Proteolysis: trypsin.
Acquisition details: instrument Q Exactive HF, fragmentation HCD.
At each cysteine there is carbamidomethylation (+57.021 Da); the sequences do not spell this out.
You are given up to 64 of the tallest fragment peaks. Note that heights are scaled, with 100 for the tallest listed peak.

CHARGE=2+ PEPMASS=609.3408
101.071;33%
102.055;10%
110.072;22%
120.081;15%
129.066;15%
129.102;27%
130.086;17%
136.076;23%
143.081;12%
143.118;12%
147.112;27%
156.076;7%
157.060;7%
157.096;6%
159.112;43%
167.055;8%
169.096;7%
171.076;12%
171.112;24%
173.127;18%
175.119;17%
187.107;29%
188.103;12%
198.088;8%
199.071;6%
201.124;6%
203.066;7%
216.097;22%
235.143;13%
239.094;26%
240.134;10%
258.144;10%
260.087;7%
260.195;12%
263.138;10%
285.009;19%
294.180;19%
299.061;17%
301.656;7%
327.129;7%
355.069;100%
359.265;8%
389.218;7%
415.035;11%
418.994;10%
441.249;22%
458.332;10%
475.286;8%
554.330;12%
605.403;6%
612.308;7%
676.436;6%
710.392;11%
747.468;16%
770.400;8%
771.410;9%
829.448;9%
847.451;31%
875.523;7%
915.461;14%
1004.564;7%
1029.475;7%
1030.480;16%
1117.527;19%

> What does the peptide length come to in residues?
Its length is 13 residues.

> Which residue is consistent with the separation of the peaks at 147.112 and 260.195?
The residue matching the gap of 113.083 is leucine or isoleucine (L/I), residue mass 113.084.

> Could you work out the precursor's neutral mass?
With 1.00728 as the proton mass, (m/z − 1.00728) × 2 = 1216.667 Da.

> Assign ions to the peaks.
147.11 = y1 +K | 260.20 = y2 +I | 475.29 = y5 +GAS | 847.45 = y9 | 171.11 = b2 +LG | 258.14 = b3 +S | 129.10 = y1-H2O | 130.09 = y1-NH3 | 240.13 = b3-H2O | 143.12 = a2

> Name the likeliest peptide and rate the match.
LGSIGSDLGASIK
Confidence: secure, 99%

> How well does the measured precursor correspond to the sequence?
The calculated value is m/z 609.3404, and the resulting error is +0.6 ppm.

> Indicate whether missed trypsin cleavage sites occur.
Zero.

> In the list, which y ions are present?
y1, y2, y5 and y9.

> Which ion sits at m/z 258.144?
That peak, m/z 258.144, is b3: the first 3 residues (LGS), charge 1+.